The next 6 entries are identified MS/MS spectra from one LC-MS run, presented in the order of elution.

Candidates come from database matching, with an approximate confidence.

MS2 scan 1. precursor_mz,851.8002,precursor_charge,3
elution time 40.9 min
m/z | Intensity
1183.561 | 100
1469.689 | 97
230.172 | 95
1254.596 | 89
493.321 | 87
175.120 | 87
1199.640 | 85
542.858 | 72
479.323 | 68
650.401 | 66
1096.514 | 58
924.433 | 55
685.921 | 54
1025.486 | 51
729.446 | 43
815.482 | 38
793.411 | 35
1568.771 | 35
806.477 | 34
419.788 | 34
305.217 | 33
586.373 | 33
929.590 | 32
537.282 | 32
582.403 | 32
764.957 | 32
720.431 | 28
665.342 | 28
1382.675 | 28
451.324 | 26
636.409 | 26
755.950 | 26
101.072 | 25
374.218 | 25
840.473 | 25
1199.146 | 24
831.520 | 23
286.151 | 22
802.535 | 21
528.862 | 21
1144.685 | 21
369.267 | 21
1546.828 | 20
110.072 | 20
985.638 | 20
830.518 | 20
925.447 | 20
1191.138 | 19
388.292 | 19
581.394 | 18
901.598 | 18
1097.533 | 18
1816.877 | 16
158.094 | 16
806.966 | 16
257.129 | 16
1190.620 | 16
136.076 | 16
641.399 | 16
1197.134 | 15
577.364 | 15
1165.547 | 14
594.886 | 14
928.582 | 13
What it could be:
1) (tmtpro)-K(tmtpro)TFVSQASATMQQYAQR (prob. 99%)
Calculated monoisotopic mass: 2552.3666 Da; Share of listed intensity explained: 64%; Organism: Mus musculus; Observed mass: 2552.379 Da
Peak labels: [(101.072, "Q immonium"), (136.076, "Y immonium"), (158.094, "y1-NH3+"), (175.120, "y1+"), (286.151, "y2-NH3+"), (305.217, "cleaved tag"), (369.267, "b1++"), (374.218, "y3+"), (419.788, "b2++"), (493.321, "b3++"), (537.282, "y4+"), (542.858, "b4++"), (577.364, "b5-H2O++"), (586.373, "b5++"), (641.399, "b6-H2O++"), (650.401, "b6++"), (665.342, "y5+"), (685.921, "b7++"), (720.431, "b8-H2O++"), (729.446, "b8++"), (755.950, "b9-H2O++"), (764.957, "b9++"), (806.477, "b10-H2O++"), (806.966, "b10-NH3++"), (815.482, "b10++"), (924.433, "y7+"), (985.638, "b3+"), (1025.486, "y8+"), (1096.514, "y9+"), (1165.547, "y10-H2O+"), (1183.561, "y10+"), (1254.596, "y11+"), (1469.689, "y13+"), (1568.771, "y14+"), (1816.877, "y16+")]

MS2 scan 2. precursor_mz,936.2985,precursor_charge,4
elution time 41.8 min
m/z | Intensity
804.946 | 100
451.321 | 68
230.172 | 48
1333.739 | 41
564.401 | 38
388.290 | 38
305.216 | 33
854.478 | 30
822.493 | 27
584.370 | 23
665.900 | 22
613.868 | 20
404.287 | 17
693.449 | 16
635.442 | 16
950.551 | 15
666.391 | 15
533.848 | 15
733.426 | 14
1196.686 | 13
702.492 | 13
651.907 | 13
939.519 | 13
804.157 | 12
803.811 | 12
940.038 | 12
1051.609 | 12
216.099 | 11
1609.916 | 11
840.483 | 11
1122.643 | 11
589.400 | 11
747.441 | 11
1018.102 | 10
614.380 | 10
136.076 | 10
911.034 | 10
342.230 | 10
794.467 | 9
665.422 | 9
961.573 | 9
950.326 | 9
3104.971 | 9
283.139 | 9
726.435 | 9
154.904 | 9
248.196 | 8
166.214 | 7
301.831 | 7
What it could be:
1) (tmtpro)-VK(tmtpro)ETTYYDVLGVK(tmtpro)PNATQEELK(tmtpro) (prob. 99%)
Calculated monoisotopic mass: 3741.1347 Da; Share of listed intensity explained: 63%; Organism: Mus musculus; Observed mass: 3741.165 Da
Peak labels: [(136.076, "Y immonium"), (283.139, "int. PNA"), (305.216, "cleaved tag"), (404.287, "b1+"), (451.321, "y1+"), (533.848, "b4++"), (564.401, "y2+"), (584.370, "b5++"), (589.400, "int. GVK(tmtpro)"), (665.900, "b6++"), (693.449, "y3+"), (747.441, "b7++"), (803.811, "b13+++"), (804.946, "b8++"), (822.493, "y4+"), (854.478, "b9++"), (911.034, "b10++"), (939.519, "b11++"), (950.551, "y5+"), (961.573, "y12++"), (1018.102, "y13++"), (1051.609, "y6+"), (1122.643, "y7+"), (1196.686, "b13-NH3++"), (1333.739, "y9+")]

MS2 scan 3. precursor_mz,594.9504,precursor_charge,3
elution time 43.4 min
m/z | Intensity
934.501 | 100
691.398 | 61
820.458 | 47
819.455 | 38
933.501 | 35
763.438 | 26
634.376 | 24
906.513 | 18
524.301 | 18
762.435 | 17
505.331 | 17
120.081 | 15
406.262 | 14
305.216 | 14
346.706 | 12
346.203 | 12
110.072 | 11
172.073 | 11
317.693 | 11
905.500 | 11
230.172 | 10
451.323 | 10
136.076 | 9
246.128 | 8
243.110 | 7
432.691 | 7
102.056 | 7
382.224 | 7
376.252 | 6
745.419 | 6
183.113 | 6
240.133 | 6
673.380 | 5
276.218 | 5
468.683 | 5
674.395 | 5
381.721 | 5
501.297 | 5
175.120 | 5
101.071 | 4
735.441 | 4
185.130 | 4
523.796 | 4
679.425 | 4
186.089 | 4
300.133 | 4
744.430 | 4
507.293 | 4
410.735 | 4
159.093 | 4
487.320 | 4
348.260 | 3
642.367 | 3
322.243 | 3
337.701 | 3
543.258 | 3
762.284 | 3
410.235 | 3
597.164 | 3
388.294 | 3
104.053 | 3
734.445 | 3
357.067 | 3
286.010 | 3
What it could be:
1) (tmtpro)-DTLQNC(cam)C(cam)PM(ox)PAR (prob. 85%)
2) another sequence or form (prob. 15%)
Calculated monoisotopic mass: 1781.8184 Da; Share of listed intensity explained: 11%; Organism: Mus musculus; Observed mass: 1781.829 Da
Peak labels: [(101.071, "Q immonium"), (104.053, "M immonium"), (175.120, "y1+"), (305.216, "cleaved tag"), (634.376, "b3+"), (744.430, "b4-H2O+"), (745.419, "b4-NH3+"), (762.435, "b4+")]

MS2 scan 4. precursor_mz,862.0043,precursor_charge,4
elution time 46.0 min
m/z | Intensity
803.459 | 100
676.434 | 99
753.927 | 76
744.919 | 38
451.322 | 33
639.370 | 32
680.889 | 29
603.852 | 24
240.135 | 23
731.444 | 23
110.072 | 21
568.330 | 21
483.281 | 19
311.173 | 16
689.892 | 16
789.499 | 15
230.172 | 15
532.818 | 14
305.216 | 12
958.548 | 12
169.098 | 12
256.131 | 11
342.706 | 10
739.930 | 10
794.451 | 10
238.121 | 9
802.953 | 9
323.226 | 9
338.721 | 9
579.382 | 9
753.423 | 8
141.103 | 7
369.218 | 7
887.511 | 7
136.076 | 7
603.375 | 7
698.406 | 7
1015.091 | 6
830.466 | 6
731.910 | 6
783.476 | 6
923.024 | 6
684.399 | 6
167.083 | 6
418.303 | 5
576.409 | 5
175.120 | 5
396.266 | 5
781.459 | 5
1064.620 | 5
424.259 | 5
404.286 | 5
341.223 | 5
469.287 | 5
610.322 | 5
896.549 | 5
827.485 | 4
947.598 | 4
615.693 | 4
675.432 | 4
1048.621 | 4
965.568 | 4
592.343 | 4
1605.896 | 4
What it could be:
1) (tmtpro)-VQAQPHVAAATQVPAAALPSALTSALPQK(tmtpro) (prob. 99%)
Calculated monoisotopic mass: 3443.9750 Da; Share of listed intensity explained: 81%; Organism: Mus musculus; Observed mass: 3443.988 Da
Peak labels: [(110.072, "H immonium"), (141.103, "int. PA-CO"), (169.098, "int. PA"), (238.121, "int. PSA-H2O"), (240.135, "int. PAA"), (256.131, "int. PSA"), (305.216, "cleaved tag"), (311.173, "int. PAAA"), (338.721, "y3++"), (369.218, "int. ALPS"), (404.286, "b1+"), (424.259, "int. PAAAL"), (451.322, "y1+"), (483.281, "b6++"), (532.818, "b7++"), (568.330, "b8++"), (579.382, "y2+"), (603.375, "b3+"), (603.852, "b9++"), (639.370, "b10++"), (676.434, "y3+"), (680.889, "b11-H2O++"), (689.892, "b11++"), (731.444, "b4+"), (744.919, "b12-H2O++"), (753.927, "b12++"), (794.451, "b13-H2O++"), (803.459, "b13++"), (827.485, "y14-H2O++"), (887.511, "b15++"), (923.024, "b16++"), (947.598, "y6+"), (958.548, "b17++"), (965.568, "b6+"), (1015.091, "b18++"), (1048.621, "y7+"), (1064.620, "b7+"), (1605.896, "b13+")]

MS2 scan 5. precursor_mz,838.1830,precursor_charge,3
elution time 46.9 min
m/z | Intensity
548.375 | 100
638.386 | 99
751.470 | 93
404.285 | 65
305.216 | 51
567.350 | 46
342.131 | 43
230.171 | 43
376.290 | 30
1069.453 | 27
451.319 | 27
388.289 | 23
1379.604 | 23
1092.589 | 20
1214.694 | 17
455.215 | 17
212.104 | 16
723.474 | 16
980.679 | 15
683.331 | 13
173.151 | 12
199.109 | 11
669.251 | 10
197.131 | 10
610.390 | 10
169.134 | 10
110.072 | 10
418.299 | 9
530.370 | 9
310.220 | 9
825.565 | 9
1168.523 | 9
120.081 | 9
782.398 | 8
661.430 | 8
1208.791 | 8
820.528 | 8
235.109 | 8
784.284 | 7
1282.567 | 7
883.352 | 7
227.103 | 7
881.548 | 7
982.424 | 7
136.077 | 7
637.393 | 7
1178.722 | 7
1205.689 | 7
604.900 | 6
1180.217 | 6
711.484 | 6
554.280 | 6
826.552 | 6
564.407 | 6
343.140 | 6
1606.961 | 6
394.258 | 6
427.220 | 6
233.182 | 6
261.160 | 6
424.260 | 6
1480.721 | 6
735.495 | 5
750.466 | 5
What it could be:
1) (tmtpro)-VYALPEDLVEVK(tmtpro)PK(tmtpro) (prob. 99%)
Calculated monoisotopic mass: 2511.5134 Da; Share of listed intensity explained: 63%; Organism: Mus musculus; Observed mass: 2511.527 Da
Peak labels: [(136.077, "Y immonium"), (199.109, "int. PE-CO"), (227.103, "int. PE"), (235.109, "int. YA"), (305.216, "cleaved tag"), (342.131, "int. PED"), (376.290, "a1+"), (404.285, "b1+"), (451.319, "y1+"), (455.215, "int. LPED"), (548.375, "y2+"), (567.350, "b2+"), (604.900, "y5++"), (610.390, "a3+"), (638.386, "b3+"), (683.331, "int. PEDLVE"), (723.474, "a4+"), (751.470, "b4+"), (980.679, "y3+"), (1092.589, "b7+"), (1205.689, "b8+"), (1208.791, "y5+")]

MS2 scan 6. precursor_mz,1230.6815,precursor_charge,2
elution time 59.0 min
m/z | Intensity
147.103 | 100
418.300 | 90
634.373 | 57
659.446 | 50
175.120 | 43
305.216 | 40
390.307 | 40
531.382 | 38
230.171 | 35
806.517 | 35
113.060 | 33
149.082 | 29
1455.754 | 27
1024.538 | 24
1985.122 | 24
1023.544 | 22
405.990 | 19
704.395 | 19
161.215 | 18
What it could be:
1) (tmtpro)-LLQFVTGTSSVPYEGFAALR (prob. 90%)
Calculated monoisotopic mass: 2459.3385 Da; Share of listed intensity explained: 56%; Organism: Mus musculus; Observed mass: 2459.348 Da
Peak labels: [(175.120, "y1+"), (305.216, "cleaved tag"), (390.307, "a1+"), (418.300, "b1+"), (531.382, "b2+"), (634.373, "y6+"), (659.446, "b3+"), (806.517, "b4+"), (1023.544, "y9+")]

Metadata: Sampled organism(s): Mus musculus. Medial prefrontal cortex lysed in SDS buffer with protease inhibitors, reduced with DTT, alkylated with iodoacetamide, acetone precipitated, digested, TMT labelled; LC-MS/MS on Orbitrap Fusion Lumos. Sample conditions: material: medial prefrontal cortex. Proteins were digested with trypsin. For these measurements the instrument was Orbitrap Fusion Lumos.